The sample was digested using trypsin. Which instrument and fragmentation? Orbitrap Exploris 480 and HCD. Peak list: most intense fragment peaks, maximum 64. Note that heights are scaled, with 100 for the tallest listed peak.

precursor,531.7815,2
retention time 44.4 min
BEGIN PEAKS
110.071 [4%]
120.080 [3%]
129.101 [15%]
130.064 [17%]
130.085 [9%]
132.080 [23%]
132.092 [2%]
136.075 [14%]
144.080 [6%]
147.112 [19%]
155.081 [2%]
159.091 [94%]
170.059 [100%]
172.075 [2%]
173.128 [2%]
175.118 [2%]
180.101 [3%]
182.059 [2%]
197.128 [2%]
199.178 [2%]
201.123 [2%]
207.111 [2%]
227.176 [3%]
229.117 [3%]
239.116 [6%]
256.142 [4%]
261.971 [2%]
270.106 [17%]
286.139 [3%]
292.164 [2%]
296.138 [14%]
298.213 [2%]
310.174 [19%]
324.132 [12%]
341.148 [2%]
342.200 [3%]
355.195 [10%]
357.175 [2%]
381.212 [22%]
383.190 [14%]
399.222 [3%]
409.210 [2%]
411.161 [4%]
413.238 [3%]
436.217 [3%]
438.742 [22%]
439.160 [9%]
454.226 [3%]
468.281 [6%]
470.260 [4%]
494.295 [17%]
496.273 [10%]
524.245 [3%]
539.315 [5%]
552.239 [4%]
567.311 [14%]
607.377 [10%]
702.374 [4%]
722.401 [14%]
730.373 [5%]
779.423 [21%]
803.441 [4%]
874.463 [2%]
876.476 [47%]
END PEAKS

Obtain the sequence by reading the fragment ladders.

With m/z 531.7815 and charge 2+, the precursor has a neutral mass of 1061.548 Da.

y ladder, read from the C-terminal end, beginning with water plus a proton (19.018):
y1 147.112: +128.094 = K
y2 310.174: +163.062 = Y
y3 381.212: +71.038 = A
y4 494.295: +113.083 = L/I
y5 607.377: +113.082 = L/I
y6 722.401: +115.024 = D
y7 779.423: +57.022 = G
y8 876.476: +97.053 = P
Remaining mass between the last y ion and MH+: 186.08 = W

The match is the peptide WPGDILAYK. Its calculated mass is 1061.555 Da. These steps cannot tell L from I.

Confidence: almost certain, 99%
Fragment ions:
m/z 147.112: y1 +K
m/z 310.174: y2 +Y
m/z 381.212: y3 +A
m/z 494.295: y4 +L
m/z 607.377: y5 +I
m/z 722.401: y6 +D
m/z 779.423: y7 +G
m/z 876.476: y8 +P
m/z 438.742: y8++
m/z 129.101: y1-H2O
m/z 130.085: y1-NH3
m/z 292.164: y2-H2O
m/z 256.142: a2
m/z 155.081: int. PG
m/z 199.178: int. IL-CO
m/z 201.123: int. DI-CO
m/z 227.176: int. IL
m/z 229.117: int. DI
m/z 270.106: int. PGD
m/z 286.139: int. GDI
m/z 298.213: int. ILA
m/z 342.200: int. DIL
m/z 383.190: int. PGDI
m/z 399.222: int. GDIL
m/z 413.238: int. DILA
m/z 496.273: int. PGDIL
m/z 567.311: int. PGDILA
m/z 136.075: imm Y
m/z 159.091: imm W